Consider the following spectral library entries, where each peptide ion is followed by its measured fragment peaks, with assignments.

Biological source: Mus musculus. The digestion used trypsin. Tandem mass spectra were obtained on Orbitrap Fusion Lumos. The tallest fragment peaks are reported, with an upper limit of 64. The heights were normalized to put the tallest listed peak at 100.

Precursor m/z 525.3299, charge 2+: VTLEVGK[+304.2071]
110.071 21
120.080 8
136.075 7
155.081 4
158.091 4
173.091 8
173.128 13 "a2"
175.118 16
183.112 26 "b2-H2O"
185.128 3
187.143 20 "TL-CO internal"
197.128 6 "TL-H2O internal"
201.122 25 "b2"
207.642 4
211.107 3 "EV-H2O internal"
215.138 30 "TL internal"
229.117 4 "EV internal"
230.169 26
232.176 4
243.133 24 "LE internal"
244.128 9
248.193 3
254.673 5
291.144 4
296.196 30 "b3-H2O"
305.213 26 "tag ion"
319.139 4
321.208 13
323.224 16
344.180 14 "TLE internal"
362.235 14
369.261 5
388.287 12
404.798 4
415.255 3 "a4"
418.795 7
442.272 5
443.249 6 "b4"
451.319 53 "y1"
452.282 3
461.819 7
475.816 35
495.189 6
497.303 8
508.340 100 "y2"
511.353 5
516.284 18
522.355 4
552.367 4
580.361 9
607.408 52 "y3"
615.344 7
693.444 6
713.428 10
718.440 8 "y4-H2O"
736.450 21 "y4"
790.492 6
793.501 7
795.507 10
829.453 4
849.534 8 "y5"
864.574 5
866.580 6
868.534 3
Match confidence: near certain

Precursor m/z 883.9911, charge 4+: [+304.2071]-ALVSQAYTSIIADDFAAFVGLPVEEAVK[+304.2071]
110.071 7
120.080 40 "Imm-F"
136.075 28 "Imm-Y"
138.054 10
168.065 8
169.133 11 "PV-CO internal"
181.578 5
183.148 5 "LP-CO internal"
185.128 5 "IA internal"
197.128 15 "PV internal"
211.143 6 "LP internal"
212.102 6
216.097 10 "SQ internal"
219.148 5
226.118 6
228.134 6
230.169 15
258.108 5
274.091 6
294.705 11
305.213 9 "tag ion"
323.224 8
326.170 9 "PVE internal"
329.215 8
334.139 8 "DFA internal"
338.221 7
348.256 6 "a1"
376.251 9 "b1"
388.287 11
393.244 7
405.176 5 "DFAA internal"
418.297 8
451.319 97 "y1"
489.334 31 "b2"
500.808 9
519.300 9
526.248 9 "PVEEA internal"
538.350 6
550.387 37 "y2"
554.801 5
588.402 48 "b3"
604.333 5
621.423 21 "y3"
657.424 7 "b4-H2O"
675.433 8 "b4"
696.388 6
730.477 5
750.466 5 "y4"
785.482 5 "b5-H2O"
803.492 39 "b5"
809.471 8
874.529 100 "b6"
879.507 12 "y5"
1037.592 16 "b7"
1075.628 50 "y7"
1138.639 12 "b8"
1189.652 18
1207.658 17 "b9-H2O"
1245.732 8 "y9"
1247.202 8
1320.748 9 "b10-H2O"
1321.759 10 "b10-H2O iso1"
2495.428 11
2649.548 15
Match confidence: near certain

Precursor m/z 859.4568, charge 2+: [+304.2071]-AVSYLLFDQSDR
110.071 26
116.070 10
120.080 25 "Imm-F"
136.075 33 "Imm-Y"
158.092 17 "y1-NH3"
159.091 15
175.118 88 "y1"
181.579 13
183.148 9
198.087 7 "QS-H2O internal"
213.086 8
216.097 7 "QS internal"
230.169 37
244.092 7 "DQ internal"
251.101 10 "SY internal"
273.118 12 "y2-NH3"
305.213 42 "tag ion"
323.224 22
332.159 9
348.256 25 "a1"
360.151 8 "y3-NH3"
364.185 11 "SYL internal"
376.185 7 "LFD internal"
376.250 51 "b1"
377.177 9 "y3"
404.281 9
406.261 9
418.297 14
433.274 10
436.254 9
451.319 22
475.318 21 "b2"
487.225 13 "y4-H2O"
488.209 14 "y4-NH3"
505.235 100 "y4"
505.329 10
546.355 12
548.371 18
562.350 25 "b3"
576.367 7
603.235 7 "y5-NH3"
620.262 10 "y5"
659.440 10
705.409 14
707.403 12 "b4-H2O"
725.412 23 "b4"
737.380 17
767.329 10 "y6"
819.450 22
838.497 27 "b5"
880.411 8 "y7"
951.581 8 "b6"
961.506 18
993.496 7 "y8"
1156.555 11 "y9"
1218.603 7
1243.590 14 "y10"
1342.657 13 "y11"
1470.708 7
1488.737 8
1544.763 25
1557.764 16
1560.776 76
1562.783 91
Match confidence: near certain